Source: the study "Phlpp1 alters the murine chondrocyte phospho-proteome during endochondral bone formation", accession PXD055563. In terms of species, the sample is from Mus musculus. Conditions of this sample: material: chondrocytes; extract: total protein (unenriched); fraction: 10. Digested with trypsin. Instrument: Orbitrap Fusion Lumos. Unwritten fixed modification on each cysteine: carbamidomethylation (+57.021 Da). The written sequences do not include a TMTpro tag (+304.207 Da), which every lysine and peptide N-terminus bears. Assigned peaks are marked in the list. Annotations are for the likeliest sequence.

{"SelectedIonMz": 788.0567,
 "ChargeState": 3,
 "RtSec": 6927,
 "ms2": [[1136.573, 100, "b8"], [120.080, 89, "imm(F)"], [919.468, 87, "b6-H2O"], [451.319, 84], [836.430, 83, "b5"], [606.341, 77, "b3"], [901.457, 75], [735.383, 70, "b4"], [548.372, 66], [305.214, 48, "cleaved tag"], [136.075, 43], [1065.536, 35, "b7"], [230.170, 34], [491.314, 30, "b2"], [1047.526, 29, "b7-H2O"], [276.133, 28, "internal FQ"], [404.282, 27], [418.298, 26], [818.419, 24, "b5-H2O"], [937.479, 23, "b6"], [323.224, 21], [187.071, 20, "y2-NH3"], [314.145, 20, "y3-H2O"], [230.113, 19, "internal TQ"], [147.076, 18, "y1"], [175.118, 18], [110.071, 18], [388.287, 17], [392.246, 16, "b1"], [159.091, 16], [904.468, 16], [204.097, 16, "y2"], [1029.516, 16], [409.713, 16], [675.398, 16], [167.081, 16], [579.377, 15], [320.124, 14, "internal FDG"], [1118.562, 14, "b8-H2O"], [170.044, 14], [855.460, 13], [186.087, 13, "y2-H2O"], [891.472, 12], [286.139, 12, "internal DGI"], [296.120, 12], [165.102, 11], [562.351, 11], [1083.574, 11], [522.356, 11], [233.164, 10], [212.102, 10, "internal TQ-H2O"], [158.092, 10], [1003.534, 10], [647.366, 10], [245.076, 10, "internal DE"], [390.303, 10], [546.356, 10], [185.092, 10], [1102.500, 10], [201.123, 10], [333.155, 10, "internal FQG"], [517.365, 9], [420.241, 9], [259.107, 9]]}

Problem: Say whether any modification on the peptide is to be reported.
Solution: No modifications to list.

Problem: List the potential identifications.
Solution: {"SVDETTQAMAFDGIIFQGQ": "99%"}

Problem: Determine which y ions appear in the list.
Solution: y1 and y2.

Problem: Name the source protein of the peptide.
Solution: Splicing factor U2AF 65 kDa subunit (U2af2, P26369), residues 204 to 222.

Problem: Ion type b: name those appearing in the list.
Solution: b1, b2, b3, b4, b5, b6, b7 and b8.

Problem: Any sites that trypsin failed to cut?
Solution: Missed sites: 0.